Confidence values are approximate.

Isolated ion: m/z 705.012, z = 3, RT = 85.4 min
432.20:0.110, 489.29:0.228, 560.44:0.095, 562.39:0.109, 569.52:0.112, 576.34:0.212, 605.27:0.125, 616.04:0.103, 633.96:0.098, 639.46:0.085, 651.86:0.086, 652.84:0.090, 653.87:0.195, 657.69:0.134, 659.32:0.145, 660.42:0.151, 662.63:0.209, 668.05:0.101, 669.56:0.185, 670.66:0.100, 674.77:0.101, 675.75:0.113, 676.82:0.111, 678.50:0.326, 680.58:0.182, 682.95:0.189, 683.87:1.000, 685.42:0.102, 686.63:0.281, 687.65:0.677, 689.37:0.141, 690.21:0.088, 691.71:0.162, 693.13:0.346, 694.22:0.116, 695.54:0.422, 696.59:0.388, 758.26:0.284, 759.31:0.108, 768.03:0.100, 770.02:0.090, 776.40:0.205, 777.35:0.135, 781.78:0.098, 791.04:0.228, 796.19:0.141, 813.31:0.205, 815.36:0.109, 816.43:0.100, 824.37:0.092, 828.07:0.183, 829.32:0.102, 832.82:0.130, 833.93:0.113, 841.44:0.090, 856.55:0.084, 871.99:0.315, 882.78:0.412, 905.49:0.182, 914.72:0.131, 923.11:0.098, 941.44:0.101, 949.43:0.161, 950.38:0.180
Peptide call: no reliable match
Observed mass: 2112.014 Da

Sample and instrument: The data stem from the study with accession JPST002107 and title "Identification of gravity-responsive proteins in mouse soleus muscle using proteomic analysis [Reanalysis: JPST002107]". Source species: Mus musculus. Sample conditions: strain: C57BL/6J; material: soleus muscle; treatment: hindlimb unloading. The enzyme used for digestion was trypsin. Measured on LTQ Orbitrap Elite. Expect fragment mass errors of up to 0.5 m/z.